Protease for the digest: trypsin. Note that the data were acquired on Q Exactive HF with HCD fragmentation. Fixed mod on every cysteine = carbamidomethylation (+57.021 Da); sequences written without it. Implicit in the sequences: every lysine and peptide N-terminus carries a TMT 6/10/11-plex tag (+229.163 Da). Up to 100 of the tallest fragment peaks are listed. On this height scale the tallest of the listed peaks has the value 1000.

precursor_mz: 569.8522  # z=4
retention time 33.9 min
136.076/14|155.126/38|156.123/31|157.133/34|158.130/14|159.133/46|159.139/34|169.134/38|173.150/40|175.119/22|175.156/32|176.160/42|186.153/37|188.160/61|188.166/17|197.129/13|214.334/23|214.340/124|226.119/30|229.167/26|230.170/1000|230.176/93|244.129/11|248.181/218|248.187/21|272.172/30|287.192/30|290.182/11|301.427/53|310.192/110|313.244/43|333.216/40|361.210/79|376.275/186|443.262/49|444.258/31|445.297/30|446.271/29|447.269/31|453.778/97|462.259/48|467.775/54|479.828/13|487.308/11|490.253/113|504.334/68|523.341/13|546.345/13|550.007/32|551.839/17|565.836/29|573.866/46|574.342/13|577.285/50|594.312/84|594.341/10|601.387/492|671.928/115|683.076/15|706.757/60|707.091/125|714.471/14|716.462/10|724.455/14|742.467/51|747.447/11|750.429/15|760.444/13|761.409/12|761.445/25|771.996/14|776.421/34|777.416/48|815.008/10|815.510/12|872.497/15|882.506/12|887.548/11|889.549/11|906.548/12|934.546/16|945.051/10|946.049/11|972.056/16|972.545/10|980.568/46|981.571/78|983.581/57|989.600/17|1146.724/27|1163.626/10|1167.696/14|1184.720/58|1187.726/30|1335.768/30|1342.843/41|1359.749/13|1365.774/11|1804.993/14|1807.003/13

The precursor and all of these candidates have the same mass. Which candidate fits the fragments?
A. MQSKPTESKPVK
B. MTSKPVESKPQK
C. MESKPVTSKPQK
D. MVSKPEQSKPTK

Answer: C

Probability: 99%
Annotated peaks:
y1	376.275
y2	504.334
y3	601.387
y4++	479.828
y5++	523.341
y6	1146.724
y6++	573.866
y8	1342.843
y8++	671.928
b1	361.210
b2	490.253
b3	577.285
b4	934.546
b4++	467.775
b6++	565.836
y2-NH3	487.308
a1	333.216
a2	462.259
a4	906.548
int TSK	546.345
int ESK	574.342
int PVTSK	742.467
whole tag	230.170